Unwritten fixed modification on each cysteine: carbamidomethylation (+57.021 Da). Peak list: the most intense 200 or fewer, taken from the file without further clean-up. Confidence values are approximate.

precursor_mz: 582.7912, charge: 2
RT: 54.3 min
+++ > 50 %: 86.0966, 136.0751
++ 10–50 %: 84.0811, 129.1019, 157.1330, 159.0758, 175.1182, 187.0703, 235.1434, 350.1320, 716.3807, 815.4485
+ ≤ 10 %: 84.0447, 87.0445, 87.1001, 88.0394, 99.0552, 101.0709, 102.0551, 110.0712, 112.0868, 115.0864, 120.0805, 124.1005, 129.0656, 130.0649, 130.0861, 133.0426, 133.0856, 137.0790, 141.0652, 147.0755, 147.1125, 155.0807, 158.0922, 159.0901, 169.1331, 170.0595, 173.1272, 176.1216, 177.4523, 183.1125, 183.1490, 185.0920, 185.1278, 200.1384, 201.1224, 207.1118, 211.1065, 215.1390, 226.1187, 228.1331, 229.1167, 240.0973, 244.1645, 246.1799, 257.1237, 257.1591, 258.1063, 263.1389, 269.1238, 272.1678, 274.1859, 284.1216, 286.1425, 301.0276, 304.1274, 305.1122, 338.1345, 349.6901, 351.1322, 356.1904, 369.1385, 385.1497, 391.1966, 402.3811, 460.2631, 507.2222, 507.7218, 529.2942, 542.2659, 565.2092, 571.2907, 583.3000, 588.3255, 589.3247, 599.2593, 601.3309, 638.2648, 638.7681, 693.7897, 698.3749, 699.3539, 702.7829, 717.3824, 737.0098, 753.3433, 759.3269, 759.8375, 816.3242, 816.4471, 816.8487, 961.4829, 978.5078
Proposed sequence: DAYVQQWVR
Reliability: 0.99
PTMs: none
Explained intensity: 52%
Backbone bonds with an ion: 7 of 8
Organism: Nitrospira moscoviensis
Order not fixed by the main ion series: D1-A2
Explained peaks:
  136.0751 Y immonium
  716.3807 y5
  175.1182 y1
  815.4485 y6
  159.0758 a2
  235.1434 YV-CO internal
  187.0703 b2
  350.1320 b3
  84.0447 Q-NH3 immonium
  717.3824 y5 M+1
  228.1331 VQ internal
  101.0709 Q immonium
  588.3255 y4
  274.1859 y2
  460.2631 y3
  137.0790 Y immonium M+1
  699.3539 y5-NH3
  816.4471 y6 M+1
  112.0868 R-NH3 immonium
  88.0394 a1
  200.1384 VQ-CO internal
  978.5078 y7
  158.0922 y1-NH3
  589.3247 y4 M+1
  159.0901 W immonium
  257.1237 QQ internal
  542.2659 VQQW internal
  263.1389 YV internal
  257.1591 y2-NH3
  571.2907 y4-NH3
  351.1322 b3 M+1
  356.1904 VQQ internal
  961.4829 y7-NH3
  176.1216 y1 M+1
  391.1966 YVQ internal

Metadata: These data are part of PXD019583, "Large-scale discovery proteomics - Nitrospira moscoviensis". Species sampled: Nitrospira moscoviensis. Sample conditions: run type: fraction series; strain: M-1; genome: NZ_CP011801.1; material: cells; medium: NOB mineral salts medium with nitrite; setting: membrane bioreactor, steady state; extract: soluble protein fraction, high pH reversed-phase fractionated; fraction: high pH fraction 3. Cleavage enzyme: trypsin. What were the spectra measured on? Q Exactive.